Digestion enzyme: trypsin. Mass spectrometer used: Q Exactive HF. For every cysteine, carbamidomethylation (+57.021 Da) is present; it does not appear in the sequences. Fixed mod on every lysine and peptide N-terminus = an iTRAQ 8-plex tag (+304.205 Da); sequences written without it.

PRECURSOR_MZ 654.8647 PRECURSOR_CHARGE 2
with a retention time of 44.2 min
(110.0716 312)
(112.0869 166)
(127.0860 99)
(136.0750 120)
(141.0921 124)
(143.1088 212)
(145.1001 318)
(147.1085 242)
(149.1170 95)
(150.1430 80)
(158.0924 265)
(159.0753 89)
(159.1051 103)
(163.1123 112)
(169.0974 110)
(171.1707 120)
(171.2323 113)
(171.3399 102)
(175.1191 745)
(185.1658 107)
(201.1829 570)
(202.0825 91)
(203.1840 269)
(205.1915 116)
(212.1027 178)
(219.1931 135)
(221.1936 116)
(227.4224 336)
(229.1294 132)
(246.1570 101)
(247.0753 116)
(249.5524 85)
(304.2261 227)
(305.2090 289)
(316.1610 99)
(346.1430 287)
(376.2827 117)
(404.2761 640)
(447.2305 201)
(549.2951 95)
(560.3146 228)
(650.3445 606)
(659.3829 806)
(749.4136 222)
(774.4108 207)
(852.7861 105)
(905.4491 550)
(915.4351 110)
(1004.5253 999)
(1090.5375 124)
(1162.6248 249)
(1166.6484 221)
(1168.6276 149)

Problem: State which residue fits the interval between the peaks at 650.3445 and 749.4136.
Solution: Observed difference: 99.0691. Matching residue: valine (V). Residue mass: 99.0684.

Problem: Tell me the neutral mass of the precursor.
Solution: That works out to 1307.715 Da: (m/z − 1.00728) × 2.

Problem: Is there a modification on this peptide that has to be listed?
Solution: No, nothing to report.

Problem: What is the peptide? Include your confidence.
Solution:
- VMDVINSAR [99%]

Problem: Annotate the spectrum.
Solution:
m/z 112.0869: Imm-R-NH3
m/z 158.0924: y1-NH3+
m/z 175.1191: y1+
m/z 229.1294: y2-NH3+
m/z 246.1570: y2+
m/z 316.1610: y3-NH3+
m/z 346.1430: MDV internal
m/z 376.2827: a1+
m/z 404.2761: b1+
m/z 447.2305: y4+
m/z 560.3146: y5+
m/z 650.3445: b3+
m/z 659.3829: y6+
m/z 749.4136: b4+
m/z 774.4108: y7+
m/z 905.4491: y8+

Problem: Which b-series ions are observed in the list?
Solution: b1, b3 and b4.